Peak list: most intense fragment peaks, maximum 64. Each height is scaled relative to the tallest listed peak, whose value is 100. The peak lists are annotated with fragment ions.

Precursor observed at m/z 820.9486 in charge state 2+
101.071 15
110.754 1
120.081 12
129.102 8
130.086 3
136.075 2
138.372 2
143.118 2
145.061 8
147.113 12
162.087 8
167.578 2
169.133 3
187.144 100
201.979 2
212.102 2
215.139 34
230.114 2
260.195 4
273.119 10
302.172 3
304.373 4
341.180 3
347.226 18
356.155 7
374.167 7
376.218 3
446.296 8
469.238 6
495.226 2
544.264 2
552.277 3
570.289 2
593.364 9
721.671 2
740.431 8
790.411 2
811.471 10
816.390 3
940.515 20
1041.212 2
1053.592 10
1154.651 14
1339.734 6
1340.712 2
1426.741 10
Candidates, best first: unassigned

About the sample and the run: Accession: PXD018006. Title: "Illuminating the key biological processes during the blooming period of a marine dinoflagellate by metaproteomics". The sample was obtained from Prorocentrum donghaiense. Recorded for this sample: material: cells (field phytoplankton); setting: coastal sea, dinoflagellate bloom area; extract: tryptic peptides, high-pH reversed-phase fraction. Proteins were cut into peptides with trypsin. Spectra were recorded on Q Exactive HF using HCD fragmentation.